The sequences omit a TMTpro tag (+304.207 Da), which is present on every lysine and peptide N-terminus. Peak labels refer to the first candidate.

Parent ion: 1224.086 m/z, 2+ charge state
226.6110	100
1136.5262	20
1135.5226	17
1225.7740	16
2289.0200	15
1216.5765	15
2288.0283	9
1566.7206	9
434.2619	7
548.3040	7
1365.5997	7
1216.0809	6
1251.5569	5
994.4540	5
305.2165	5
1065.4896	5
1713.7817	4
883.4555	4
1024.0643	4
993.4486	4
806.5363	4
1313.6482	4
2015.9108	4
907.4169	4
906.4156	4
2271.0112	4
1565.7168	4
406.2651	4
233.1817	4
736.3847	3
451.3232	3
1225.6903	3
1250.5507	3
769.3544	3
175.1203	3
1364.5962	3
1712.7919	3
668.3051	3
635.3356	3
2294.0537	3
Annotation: 1136.5262: y11 M+1, 1135.5226: y11, 434.2619: b1, 548.3040: b2, 994.4540: y9 M+1, 305.2165: intact tag, 883.4555: b5, 993.4486: y9, 907.4169: y8 M+1, 906.4156: y8, 406.2651: a1, 736.3847: b4, 1250.5507: y12, 769.3544: y7, 175.1203: y1, 1364.5962: y13, 668.3051: y6, 635.3356: b3
Peptide matches:
  ENSTFSINDAASHTSTMSSR (99%)
Bond coverage: 13 of 19; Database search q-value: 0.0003; Source protein: Signal-induced proliferation-associated 1-like protein 1 (Sipa1l1, Q8C0T5); Residues: 1389-1408; Order not shown by the fragments: S6-I7, S15-S19

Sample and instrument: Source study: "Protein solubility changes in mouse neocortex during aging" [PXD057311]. The sample material stems from Mus musculus. Sample conditions: run type: fraction series; material: neocortex; fraction: basic pH fraction 54. Digested with trypsin. Instrument and fragmentation method: Orbitrap Exploris 480, HCD.